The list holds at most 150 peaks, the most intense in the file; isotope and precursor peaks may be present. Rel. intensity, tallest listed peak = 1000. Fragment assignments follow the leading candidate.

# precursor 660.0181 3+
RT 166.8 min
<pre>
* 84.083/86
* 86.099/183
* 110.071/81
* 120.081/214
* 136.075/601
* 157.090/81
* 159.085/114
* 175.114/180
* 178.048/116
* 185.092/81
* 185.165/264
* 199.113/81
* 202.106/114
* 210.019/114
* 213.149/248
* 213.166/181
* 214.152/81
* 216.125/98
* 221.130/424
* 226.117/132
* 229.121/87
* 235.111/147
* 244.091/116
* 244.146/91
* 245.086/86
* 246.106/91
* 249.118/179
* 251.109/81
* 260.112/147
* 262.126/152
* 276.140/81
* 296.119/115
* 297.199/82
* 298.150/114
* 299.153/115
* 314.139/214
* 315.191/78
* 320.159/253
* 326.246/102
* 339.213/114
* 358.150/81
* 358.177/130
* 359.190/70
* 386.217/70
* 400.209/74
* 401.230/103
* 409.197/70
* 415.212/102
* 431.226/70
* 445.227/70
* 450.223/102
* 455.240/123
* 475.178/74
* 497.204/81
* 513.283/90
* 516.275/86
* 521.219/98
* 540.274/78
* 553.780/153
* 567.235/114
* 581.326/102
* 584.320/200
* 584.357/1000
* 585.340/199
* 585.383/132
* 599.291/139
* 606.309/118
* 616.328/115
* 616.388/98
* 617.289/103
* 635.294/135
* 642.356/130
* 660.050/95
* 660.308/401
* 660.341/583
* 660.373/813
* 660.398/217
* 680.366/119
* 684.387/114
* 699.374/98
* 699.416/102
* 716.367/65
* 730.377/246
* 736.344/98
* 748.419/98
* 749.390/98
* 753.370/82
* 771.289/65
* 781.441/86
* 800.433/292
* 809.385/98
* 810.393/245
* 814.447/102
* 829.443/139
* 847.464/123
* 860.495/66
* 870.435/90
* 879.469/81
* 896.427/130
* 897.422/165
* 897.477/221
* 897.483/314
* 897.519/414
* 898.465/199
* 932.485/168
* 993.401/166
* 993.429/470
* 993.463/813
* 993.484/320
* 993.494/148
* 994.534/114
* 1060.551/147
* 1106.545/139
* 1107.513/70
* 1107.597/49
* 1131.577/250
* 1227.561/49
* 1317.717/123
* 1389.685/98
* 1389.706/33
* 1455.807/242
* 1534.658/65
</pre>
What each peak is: y1 +R (175.114), y4++ +QIA (244.146), y5 +P (584.357), y6 +D (699.374), y7 +T (800.433), y8 +P (897.477), y9 +Y (1060.551), y10 +A (1131.577), b2 +TF (249.118), b3 +A (320.159), b6 +LDS (635.294), b8 +LV (847.464), y2-NH3 (229.121), y8-H2O (879.469), b6-H2O (617.289), b7-H2O (730.377), b8-H2O (829.443), a2 (221.130), int(DSLV) (415.212), int(VAYP) (431.226), L/I immonium (86.099), F immonium (120.081), Y immonium (136.075), y8 iso1 (898.465)
First choice: TFALDSLVAYPTDPQIAR
Probability correct: 0.99
Other contenders: none found
PTMs: none
Mass error: +5.9 ppm
Intensity explained: 27%
Bond coverage: 11 of 17
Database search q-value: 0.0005
Observed mass: 1977.032 Da
Order taken from the database: T1-F2, L4-S6, L7-V8, Q15-A17

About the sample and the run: The sample comes from Xenopus laevis. Proteins were proteolysed with trypsin.